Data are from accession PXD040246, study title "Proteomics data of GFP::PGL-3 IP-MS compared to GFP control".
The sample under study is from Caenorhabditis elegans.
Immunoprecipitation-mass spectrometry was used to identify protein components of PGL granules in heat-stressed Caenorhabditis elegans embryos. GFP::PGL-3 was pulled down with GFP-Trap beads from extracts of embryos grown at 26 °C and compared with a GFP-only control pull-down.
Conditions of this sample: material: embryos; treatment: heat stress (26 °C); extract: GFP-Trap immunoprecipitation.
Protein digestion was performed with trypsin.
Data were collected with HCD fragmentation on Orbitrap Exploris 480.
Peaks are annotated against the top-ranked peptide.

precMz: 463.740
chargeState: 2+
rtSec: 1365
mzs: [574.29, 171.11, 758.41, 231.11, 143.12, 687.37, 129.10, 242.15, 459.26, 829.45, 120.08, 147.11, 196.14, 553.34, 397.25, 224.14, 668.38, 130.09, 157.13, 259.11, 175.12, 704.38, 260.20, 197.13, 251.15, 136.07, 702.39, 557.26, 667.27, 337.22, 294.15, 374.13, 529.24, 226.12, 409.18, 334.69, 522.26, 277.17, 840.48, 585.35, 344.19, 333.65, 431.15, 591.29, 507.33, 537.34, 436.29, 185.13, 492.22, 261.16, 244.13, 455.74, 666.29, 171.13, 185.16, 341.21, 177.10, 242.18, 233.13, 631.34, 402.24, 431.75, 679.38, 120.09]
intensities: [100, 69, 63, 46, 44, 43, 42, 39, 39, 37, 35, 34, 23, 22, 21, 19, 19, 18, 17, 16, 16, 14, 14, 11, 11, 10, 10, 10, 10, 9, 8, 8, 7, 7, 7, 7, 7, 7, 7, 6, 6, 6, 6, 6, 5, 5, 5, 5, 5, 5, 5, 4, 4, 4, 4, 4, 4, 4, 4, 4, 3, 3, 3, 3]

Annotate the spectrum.
y1 +K 147.11 | y2 +L 260.20 | y3 +H 397.25 | y5 +GV 553.34 | y5^2 277.17 | y6^2 +D 334.69 | b2 +[-17.0265]-QF 259.11 | b3 +D 374.13 | b4 +G 431.15 | y1-18 129.10 | y1-17 130.09 | a2 231.11 | int GVH 294.15 | int DGVH 409.18 | immonium F 120.08

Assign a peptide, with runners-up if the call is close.
[-17.0265]-QFDGVHLK (confidence 99%)

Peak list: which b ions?
b2, b3 and b4.

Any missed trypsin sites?
None present.